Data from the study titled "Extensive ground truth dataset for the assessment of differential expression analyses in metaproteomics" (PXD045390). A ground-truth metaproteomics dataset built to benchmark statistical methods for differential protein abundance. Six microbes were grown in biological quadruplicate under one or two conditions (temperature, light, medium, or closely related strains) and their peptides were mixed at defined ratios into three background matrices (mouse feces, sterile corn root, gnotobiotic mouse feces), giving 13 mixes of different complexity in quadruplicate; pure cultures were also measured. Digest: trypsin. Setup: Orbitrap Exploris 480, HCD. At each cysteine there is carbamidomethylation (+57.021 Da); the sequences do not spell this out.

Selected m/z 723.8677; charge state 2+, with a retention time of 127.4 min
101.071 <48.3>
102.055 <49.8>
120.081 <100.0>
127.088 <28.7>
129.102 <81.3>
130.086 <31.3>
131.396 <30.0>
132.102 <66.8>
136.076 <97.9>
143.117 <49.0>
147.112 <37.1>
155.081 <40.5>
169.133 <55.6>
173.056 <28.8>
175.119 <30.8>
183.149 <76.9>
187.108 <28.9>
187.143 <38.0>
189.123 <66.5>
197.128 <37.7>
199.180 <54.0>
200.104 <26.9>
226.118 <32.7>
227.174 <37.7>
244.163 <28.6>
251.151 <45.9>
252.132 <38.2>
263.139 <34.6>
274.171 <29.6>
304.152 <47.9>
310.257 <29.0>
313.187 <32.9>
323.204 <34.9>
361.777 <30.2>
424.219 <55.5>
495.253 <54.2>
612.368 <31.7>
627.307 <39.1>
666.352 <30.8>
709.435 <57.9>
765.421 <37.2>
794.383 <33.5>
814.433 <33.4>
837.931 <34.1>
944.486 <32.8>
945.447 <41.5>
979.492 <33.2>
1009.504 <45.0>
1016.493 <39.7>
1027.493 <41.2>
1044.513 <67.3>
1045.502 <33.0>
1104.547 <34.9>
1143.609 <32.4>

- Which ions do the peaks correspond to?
  y1 (132.10), y2 (189.12), y3 (304.15), b2 (155.08), b3 (252.13), b6 (627.31), b9 (945.45), b10 (1044.51), b10-NH3 (1027.49), a2 (127.09), int(NVV) (313.19), Imm-E (102.06), Imm-F (120.08)

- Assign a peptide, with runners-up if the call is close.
  GPPVFEGFNVVDGI
Probability: 99%

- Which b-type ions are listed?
  b2, b3, b6, b9 and b10.

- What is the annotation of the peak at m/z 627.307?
  m/z 627.307, ion b6, the first 6 residues (GPPVFE), charge 1+.

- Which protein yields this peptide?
  ABM domain-containing protein (RL3691, Q1MCZ9, Rhizobium johnstonii), residues 91 to 104; the same sequence is also encoded elsewhere (other genes: 9).